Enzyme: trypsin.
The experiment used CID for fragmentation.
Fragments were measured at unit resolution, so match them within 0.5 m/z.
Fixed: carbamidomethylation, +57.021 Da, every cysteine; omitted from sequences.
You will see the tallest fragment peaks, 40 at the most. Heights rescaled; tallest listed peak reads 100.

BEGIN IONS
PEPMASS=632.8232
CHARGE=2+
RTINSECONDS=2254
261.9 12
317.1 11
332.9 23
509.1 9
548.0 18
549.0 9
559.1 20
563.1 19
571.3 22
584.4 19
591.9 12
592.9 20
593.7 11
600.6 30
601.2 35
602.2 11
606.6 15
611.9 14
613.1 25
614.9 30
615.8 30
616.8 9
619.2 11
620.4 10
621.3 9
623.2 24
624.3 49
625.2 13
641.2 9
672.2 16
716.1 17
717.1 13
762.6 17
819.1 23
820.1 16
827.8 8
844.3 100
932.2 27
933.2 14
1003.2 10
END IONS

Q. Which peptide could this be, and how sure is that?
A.
- M(ox)NALM(ox)LNQGLK (confident, 99%)

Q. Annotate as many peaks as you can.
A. 932.2 y8+ | 332.9 b3+ | 819.1 y7+ | 592.9 b5+ | 559.1 y5+ | 672.2 y6+ | 933.2 y8+ isotope | 261.9 b2+ | 317.1 y3+ | 1003.2 y9+